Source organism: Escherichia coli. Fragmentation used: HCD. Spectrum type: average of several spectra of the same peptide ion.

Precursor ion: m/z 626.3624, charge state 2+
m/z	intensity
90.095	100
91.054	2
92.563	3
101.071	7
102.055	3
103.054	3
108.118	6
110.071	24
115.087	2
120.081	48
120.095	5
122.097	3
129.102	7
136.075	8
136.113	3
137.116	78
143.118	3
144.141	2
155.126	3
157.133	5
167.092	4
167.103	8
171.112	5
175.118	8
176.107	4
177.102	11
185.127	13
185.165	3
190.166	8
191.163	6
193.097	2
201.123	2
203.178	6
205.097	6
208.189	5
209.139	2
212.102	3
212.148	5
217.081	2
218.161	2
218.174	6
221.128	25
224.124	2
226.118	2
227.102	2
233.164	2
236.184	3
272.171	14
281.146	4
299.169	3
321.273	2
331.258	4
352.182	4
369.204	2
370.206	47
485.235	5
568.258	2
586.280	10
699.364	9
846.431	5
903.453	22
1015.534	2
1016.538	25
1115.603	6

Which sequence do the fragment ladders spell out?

The neutral mass is 1250.710 Da for the 2+ precursor at m/z 626.3624.

y series, C-terminal end first, starting from the mass of water plus a proton (19.018):
y1 185.127: +166.109 = R(+10.01)
y? 299.169: +114.042 = a gap consistent with N, or G + G
y? 370.206: +71.037 = A
y? 485.235: +115.029 = D
y? 586.280: +101.045 = T
y? 699.364: +113.084 = L/I
y? 846.431: +147.067 = F
y? 903.453: +57.022 = G
y? 1016.538: +113.085 = L/I
y? 1115.603: +99.065 = V
Going from the last y ion to the whole peptide (MH+): 136.11 = K(+8.01)

The steps fix K[Label:13C(6)15N(2)]VLGFLTDA[114.042 Da]R[Label:13C(6)15N(4)], where a mass stands for residues that they leave open. L = Leu or Ile.

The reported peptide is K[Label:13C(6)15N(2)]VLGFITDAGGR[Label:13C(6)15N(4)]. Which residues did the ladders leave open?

114.042 Da is GG, whose residues add up to 114.043.
Peptide mass: 1250.710 Da (calculated).

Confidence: almost certain
Fragment ions:
m/z 185.127: y1
m/z 299.169: y3
m/z 370.206: y4
m/z 485.235: y5
m/z 586.280: y6
m/z 699.364: y7
m/z 846.431: y8
m/z 903.453: y9
m/z 1016.538: y10
m/z 1115.603: y11
m/z 236.184: b2
m/z 218.174: b2-18
m/z 331.258: b3-18
m/z 208.189: a2
m/z 321.273: a3
m/z 120.081: immonium F